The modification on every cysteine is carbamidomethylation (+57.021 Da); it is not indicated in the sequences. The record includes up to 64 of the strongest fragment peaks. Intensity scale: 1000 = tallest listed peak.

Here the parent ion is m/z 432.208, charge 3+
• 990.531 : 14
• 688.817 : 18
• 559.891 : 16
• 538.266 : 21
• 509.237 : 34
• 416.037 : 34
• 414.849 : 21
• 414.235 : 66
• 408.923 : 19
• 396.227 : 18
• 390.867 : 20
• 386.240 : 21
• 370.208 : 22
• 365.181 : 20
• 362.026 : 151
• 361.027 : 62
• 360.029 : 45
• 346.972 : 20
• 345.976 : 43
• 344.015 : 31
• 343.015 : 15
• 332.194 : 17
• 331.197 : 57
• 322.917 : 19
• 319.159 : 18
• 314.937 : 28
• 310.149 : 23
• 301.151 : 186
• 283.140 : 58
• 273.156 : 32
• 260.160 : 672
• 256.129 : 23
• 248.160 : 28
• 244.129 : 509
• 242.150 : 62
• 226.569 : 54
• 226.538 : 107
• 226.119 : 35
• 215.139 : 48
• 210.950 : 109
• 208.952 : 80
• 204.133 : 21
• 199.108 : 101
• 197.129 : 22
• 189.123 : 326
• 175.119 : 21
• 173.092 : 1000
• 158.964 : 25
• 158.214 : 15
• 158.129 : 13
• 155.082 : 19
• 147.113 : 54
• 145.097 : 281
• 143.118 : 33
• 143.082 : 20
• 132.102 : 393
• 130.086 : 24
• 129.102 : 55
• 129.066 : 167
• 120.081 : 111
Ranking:
1. ATHVEFTGSSMK, fairly high
Modified residues: none
Intensity explained: 29%
Bonds covered: 6 of 11
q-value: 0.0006
Neutral mass: 1293.602 Da
Order taken from the database: A1-T2, V4-E5, F6-T7, G8-S9, S10-M11
Fragment assignments:
  147.11 y(1)
  365.18 y(3)
  509.24 y(5)
  173.09 b(2)
  310.15 b(3)
  538.27 b(5)
  129.10 y(1)-H2O
  130.09 y(1)-NH3
  155.08 b(2)-H2O
  145.10 a(2)
  120.08 immonium F

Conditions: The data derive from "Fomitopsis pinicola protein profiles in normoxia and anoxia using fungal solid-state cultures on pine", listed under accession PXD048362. Material from Fomitopsis pinicola was analysed. The protease used was trypsin. Measurements were performed with Orbitrap Exploris 480 as the instrument.